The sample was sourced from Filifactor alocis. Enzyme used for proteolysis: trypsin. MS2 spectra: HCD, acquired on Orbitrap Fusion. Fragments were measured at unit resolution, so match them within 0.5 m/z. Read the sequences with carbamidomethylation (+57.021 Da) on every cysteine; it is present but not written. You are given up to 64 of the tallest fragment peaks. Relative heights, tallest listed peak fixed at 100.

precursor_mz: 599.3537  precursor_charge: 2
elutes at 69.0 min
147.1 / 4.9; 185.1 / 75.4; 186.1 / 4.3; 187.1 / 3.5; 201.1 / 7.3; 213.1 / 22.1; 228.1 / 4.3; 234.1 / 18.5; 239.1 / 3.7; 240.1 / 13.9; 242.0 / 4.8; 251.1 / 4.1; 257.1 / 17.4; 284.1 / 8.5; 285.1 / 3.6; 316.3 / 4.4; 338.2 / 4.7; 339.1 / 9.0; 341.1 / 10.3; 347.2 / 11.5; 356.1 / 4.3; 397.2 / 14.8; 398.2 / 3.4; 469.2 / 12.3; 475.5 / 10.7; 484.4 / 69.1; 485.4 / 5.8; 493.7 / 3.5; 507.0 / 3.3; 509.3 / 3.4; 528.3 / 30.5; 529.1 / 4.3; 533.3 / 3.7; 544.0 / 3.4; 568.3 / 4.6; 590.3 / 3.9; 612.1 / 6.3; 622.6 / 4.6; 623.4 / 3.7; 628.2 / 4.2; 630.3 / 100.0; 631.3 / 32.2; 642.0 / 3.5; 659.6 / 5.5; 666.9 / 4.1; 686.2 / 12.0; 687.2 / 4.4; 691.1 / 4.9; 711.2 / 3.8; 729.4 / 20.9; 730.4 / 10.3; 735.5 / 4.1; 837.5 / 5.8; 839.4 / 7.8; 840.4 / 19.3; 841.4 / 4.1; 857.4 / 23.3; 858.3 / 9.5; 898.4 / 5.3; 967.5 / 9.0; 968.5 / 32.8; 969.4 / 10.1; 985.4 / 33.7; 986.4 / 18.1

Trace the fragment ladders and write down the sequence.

The uncharged mass of the precursor at m/z 599.3537 (2+) is 1196.693 Da.

With water plus a proton (19.018) as the starting point, the y ladder from the C-terminus reads:
y1 147.1: +128.1 = K/Q
y2 234.1: +87.0 = S
y3 347.2: +113.1 = L/I
y4 533.3: +186.1 = W
y5 630.3: +97.0 = P
y6 729.4: +99.1 = V
y7 857.4: +128.0 = K/Q
y8 985.4: +128.0 = K/Q
Taking the last y ion from MH+ leaves 212.3 = a gap that fits D + P, or L/I + V (order open)

Series: b; read from: N-terminus; start: a proton (1.007):
b2 213.1: +212.1 = a gap that fits D + P, or L/I + V (order open)
b3 341.1: +128.0 = K/Q
b4 469.2: +128.1 = K/Q
b5 568.3: +99.1 = V

Sequence with mass gaps: [gap 212.1](K/Q)(K/Q)VPWLS(K/Q). L stands for leucine or isoleucine, which have the same mass.

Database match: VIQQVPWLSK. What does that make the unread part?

VI weighs 212.152, for the gap of 212.1.
Whole peptide: calculated 1196.692 Da, measured 1196.693.

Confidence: firm
Peak assignments: 147.1 = y1; 234.1 = y2; 347.2 = y3; 533.3 = y4; 630.3 = y5; 729.4 = y6; 857.4 = y7; 985.4 = y8; 213.1 = b2; 341.1 = b3; 469.2 = b4; 568.3 = b5; 839.4 = y7-H2O; 840.4 = y7-NH3; 967.5 = y8-H2O; 968.5 = y8-NH3; 484.4 = y8-H2O++; 185.1 = a2; 590.3 = precursor-H2O++; 631.3 = y5 iso1; 730.4 = y6 iso1; 841.4 = y7-NH3 iso1; 858.3 = y7 iso1; 969.4 = y8-NH3 iso1; 986.4 = y8 iso1